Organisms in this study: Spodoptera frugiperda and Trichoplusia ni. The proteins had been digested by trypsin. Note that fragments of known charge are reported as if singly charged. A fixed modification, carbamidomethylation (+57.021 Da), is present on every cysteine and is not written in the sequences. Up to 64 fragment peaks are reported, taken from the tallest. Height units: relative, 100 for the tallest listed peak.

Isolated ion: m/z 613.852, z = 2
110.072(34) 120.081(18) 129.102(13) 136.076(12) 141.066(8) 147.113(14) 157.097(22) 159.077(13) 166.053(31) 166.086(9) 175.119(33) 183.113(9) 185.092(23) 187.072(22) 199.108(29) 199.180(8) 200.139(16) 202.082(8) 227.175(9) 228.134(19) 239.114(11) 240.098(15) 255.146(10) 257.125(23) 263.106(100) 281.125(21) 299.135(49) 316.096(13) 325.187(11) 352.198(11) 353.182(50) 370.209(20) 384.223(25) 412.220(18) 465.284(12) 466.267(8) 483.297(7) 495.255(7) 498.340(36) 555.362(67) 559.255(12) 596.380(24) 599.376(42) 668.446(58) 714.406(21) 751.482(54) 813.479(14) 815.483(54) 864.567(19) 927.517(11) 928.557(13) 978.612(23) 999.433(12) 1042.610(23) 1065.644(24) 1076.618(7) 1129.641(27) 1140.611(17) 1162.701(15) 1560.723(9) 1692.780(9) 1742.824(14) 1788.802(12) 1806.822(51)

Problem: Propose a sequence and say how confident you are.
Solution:
* PSNIM[Oxidation]LGPLIR: very strong, 99%

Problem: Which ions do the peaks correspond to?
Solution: y5 = 555.36, y6 = 668.45, y7 = 815.48, y7-CH4SO = 751.48, b3 = 299.14, y4 = 498.34, y1 = 175.12, y10 = 1129.64, a4 = 384.22, y10-CH4SO = 1065.64, b2 = 185.09, y9 = 1042.61, y9-CH4SO = 978.61, a2 = 157.10, b3-H2O = 281.13, y8-CH4SO = 864.57, b4 = 412.22, y8 = 928.56, b5 = 559.26, b5-CH4SO = 495.26

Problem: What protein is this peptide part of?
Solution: Leucine-rich PPR motif-containing protein, mitochondrial (LOC118271969, A0A9R0EXM1, Spodoptera frugiperda), residues 835 to 845 (other genes whose proteins hold it: 2).

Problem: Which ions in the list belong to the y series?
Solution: y1, y4, y5, y6, y7, y8, y9 and y10.

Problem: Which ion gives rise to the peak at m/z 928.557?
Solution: The ion observed at m/z 928.557 is y8. It represents the last 8 residues (IMLGPLIR), charge 1+.